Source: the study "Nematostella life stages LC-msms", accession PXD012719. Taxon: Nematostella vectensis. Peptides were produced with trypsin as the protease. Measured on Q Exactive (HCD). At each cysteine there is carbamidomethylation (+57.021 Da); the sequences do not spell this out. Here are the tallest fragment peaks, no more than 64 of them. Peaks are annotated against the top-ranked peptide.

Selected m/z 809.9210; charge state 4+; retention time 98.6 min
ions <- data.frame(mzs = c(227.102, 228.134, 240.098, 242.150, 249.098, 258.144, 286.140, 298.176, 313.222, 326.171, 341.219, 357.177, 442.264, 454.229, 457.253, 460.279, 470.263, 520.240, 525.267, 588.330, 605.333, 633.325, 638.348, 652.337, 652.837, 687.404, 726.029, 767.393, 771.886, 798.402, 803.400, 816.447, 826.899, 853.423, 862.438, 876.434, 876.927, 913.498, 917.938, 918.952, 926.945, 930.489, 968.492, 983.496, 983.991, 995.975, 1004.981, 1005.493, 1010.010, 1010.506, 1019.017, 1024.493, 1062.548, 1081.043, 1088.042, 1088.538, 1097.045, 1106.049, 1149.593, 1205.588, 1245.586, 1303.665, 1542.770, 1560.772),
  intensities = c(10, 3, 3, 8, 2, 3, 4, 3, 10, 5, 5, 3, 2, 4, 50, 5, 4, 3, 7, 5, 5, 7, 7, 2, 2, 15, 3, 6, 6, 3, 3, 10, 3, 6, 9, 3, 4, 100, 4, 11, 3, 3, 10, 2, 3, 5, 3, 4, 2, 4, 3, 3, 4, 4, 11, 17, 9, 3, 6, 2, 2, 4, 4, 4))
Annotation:
460.279  y(4)
588.330  y(5)
687.404  y(6)
816.447  y(7)
913.498  y(8)
457.253  y(8)++
242.150  b(3)
341.219  b(4)
470.263  b(5)
633.325  b(6)
930.489  b(9)
918.952  b(16)++
968.492  b(17)++
1019.017  b(18)++
1062.548  b(19)++
1106.049  b(20)++
258.144  y(2)-H2O
442.264  y(4)-H2O
1010.010  b(18)-H2O++
1010.506  b(18)-NH3++
1097.045  b(20)-H2O++
313.222  a(4)
605.333  a(6)
227.102  internal PE
228.134  internal VQ
286.140  internal GVE
298.176  internal PVT
326.171  internal PEV
357.177  internal EVQ
454.229  internal PEVQ
525.267  internal PEVQA
638.348  internal PEVQAL
Putative peptide: LAGVEYPVTPIHHQYMVTSSIPEVQALEK, 0.99
PTMs: none
Molecular formula: C147H230N36O44S
Calculated monoisotopic mass: 3235.6587 Da
Mass error: -1.2 ppm
Explained intensity: 70%
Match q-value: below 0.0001
Protein's organism: Nematostella vectensis
Order not shown by the fragments: L1-G3, P7-T9, P10-M16, A26-K29